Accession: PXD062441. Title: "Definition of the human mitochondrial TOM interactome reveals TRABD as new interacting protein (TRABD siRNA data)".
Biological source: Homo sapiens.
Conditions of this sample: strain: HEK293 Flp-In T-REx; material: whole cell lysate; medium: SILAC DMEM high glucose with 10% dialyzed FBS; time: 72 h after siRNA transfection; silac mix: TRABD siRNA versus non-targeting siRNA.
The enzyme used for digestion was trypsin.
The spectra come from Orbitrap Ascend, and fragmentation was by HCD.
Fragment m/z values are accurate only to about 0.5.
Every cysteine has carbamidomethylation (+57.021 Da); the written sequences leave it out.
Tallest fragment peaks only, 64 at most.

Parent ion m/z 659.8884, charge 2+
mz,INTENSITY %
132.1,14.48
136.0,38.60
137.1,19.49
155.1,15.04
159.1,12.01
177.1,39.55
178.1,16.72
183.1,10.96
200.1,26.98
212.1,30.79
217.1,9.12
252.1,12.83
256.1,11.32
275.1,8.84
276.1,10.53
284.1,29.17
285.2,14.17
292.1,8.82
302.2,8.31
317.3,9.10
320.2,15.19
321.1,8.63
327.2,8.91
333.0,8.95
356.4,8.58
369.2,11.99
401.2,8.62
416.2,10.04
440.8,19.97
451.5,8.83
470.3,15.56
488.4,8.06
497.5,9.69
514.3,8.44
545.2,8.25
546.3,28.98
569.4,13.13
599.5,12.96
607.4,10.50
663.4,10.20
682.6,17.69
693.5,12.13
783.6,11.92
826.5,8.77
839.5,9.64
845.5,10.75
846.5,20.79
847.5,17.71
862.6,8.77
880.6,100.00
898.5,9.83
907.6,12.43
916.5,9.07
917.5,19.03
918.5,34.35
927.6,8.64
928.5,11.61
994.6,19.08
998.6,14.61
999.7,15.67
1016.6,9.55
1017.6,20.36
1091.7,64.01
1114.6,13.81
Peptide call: NLPNPTLVTIAR[+10.0083] [99%]
PTMs: a heavy SILAC label on R12
Formula: C52[13C]6H101N13[15N]4O17
Calculated mass: 1317.7644 Da
Share of listed intensity explained: 30%
Bond coverage: 9 of 11
Protein match: UPF0489 protein C5orf22 (C5orf22, Q49AR2)
Protein's organism: Homo sapiens
Precursor neutral mass: 1317.762 Da
Residues the ladder does not order: N1-L2, A11-R12
Fragment matches: 256.1 -> y2+, 369.2 -> y3+, 470.3 -> y4+, 569.4 -> y5+, 682.6 -> y6+, 783.6 -> y7+, 880.6 -> y8+, 440.8 -> y8++, 994.6 -> y9+, 1091.7 -> y10+, 862.6 -> y8-H2O+, 200.1 -> a2+